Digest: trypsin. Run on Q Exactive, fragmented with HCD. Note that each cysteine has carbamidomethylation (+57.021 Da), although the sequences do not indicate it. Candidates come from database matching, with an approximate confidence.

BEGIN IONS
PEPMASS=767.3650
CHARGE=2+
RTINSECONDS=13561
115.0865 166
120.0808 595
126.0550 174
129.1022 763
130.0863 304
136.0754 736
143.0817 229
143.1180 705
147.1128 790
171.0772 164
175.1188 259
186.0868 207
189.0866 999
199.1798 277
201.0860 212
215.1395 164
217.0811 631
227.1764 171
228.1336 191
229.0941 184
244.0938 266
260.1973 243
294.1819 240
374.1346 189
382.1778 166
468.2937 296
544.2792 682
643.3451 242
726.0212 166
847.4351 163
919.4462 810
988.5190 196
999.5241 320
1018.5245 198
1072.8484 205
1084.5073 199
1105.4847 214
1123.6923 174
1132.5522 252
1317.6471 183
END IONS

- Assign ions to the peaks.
  147.1128,y1 +K
294.1819,y2 +F
544.2792,y4 +SY
643.3451,y5 +V
919.4462,y7 +FE
1018.5245,y8 +V
1132.5522,y9 +N
1317.6471,y12 +GGA
217.0811,b2 +SE
129.1022,y1-H2O
130.0863,y1-NH3
189.0866,a2
186.0868,int(AN)
244.0938,int(EGG)
120.0808,immonium F
136.0754,immonium Y

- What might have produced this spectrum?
  * SEGGANVFEVSYFK	99%

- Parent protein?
  Aspartate--tRNA ligase, cytoplasmic (TRIADDRAFT_56497, B3RYB0, Trichoplax adhaerens), residues 262 to 275.